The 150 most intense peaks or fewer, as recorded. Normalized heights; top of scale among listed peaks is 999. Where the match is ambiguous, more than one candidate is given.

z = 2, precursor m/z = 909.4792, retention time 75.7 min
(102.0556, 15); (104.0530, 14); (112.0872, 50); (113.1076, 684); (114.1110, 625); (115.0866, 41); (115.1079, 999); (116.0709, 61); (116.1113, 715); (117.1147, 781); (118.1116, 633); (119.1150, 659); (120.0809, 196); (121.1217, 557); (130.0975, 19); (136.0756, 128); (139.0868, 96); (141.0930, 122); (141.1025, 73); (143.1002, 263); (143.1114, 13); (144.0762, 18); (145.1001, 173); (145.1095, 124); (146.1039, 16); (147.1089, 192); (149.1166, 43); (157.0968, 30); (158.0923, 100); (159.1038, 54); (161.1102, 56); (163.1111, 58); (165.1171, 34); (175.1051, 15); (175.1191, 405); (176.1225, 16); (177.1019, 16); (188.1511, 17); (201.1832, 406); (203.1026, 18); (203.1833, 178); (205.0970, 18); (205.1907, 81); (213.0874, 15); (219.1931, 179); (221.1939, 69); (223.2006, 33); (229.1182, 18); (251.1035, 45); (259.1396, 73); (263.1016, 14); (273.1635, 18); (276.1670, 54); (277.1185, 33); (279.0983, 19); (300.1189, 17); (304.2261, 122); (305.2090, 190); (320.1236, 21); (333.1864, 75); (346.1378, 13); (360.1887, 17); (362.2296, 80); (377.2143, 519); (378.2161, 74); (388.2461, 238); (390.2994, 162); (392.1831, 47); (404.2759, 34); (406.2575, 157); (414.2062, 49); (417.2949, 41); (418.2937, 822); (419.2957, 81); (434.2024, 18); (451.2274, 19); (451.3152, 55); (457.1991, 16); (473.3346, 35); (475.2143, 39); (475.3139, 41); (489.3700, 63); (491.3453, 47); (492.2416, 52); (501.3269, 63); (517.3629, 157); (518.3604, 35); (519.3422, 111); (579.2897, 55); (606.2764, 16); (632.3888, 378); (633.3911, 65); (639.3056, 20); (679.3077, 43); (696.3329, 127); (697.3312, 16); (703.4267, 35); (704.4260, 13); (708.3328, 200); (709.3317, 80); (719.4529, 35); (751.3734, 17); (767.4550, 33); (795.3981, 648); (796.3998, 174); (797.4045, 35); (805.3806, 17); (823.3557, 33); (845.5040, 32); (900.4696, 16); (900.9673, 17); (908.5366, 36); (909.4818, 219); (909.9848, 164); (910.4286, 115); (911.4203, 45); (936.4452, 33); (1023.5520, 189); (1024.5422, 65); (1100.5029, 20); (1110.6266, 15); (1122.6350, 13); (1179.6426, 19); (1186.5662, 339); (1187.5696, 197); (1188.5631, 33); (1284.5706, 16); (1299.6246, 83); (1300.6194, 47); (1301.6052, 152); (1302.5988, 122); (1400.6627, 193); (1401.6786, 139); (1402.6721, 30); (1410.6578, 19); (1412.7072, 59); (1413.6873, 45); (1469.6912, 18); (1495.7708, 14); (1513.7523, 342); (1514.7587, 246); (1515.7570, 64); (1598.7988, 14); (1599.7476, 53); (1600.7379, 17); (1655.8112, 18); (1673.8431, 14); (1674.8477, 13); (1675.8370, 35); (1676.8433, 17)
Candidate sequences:
1. (itraq8)-LVDYLDVGFDTTR - confident, 99%
Modifications: an iTRAQ 8-plex tag on the N-terminus | Theoretical neutral mass: 1816.9514 Da | Precursor mass error: -4.1 ppm | Share of listed intensity explained: 66% | Cleavages seen: 10 of 12 | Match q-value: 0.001 | From protein: Collagen alpha-3(VI) chain (COL6A3, P12111) | Protein's organism: Homo sapiens | Neutral mass: 1816.944 Da | Residues the ladder does not order: Y4-D6
Matched peaks:
- y1, 175.1191
- y2, 276.1670
- y3, 377.2143
- y4, 492.2416
- y5, 639.3056
- y6, 696.3329
- y7, 795.3981
- y10, 1186.5662
- y11, 1301.6052
- y12, 1400.6627
- b1, 418.2937
- b2, 517.3629
- b3, 632.3888
- b6, 1023.5520
- b7, 1122.6350
- b8, 1179.6426
- y1-17, 158.0923
- y2-17, 259.1396
- y3-17, 360.1887
- y4-17, 475.2143
- y6-17, 679.3077
- y11-17, 1284.5706
- a1, 390.2994
- a2, 489.3700
- precursor-18^2+, 900.4696
- precursor^2+, 909.4818
- VG internal, 157.0968
- TT-28 internal, 175.1051
- GF-28 internal, 177.1019
- TT internal, 203.1026
- GF internal, 205.0970
- LD internal, 229.1182
- DY-28 internal, 251.1035
- FD internal, 263.1016
- DY internal, 279.0983
- GFD internal, 320.1236
- DYL internal, 392.1831
- imm. R-17, 112.0872
- imm. Y, 136.0756
- tag ion, 305.2090
- reporter, 113.1076
- reporter, 114.1110
- reporter, 115.1079
- reporter, 116.1113
- reporter, 117.1147
- reporter, 118.1116
- reporter, 119.1150
- reporter, 121.1217
- y1 M+1, 176.1225
- y3 M+1, 378.2161
- b1 M+1, 419.2957
- b3 M+1, 633.3911
- y6 M+1, 697.3312
- y7 M+1, 796.3998
- y7 M+2, 797.4045
- precursor-18^2+ M+1, 900.9673
- precursor^2+ M+1, 909.9848
- y10 M+1, 1187.5696
- y10 M+2, 1188.5631
- y11 M+1, 1302.5988

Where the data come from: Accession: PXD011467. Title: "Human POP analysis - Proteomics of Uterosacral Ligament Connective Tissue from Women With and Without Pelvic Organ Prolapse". The biological material was derived from Homo sapiens. Recorded for this sample: material: uterosacral ligament connective tissue. The sample was digested using trypsin. The instrument was Q Exactive.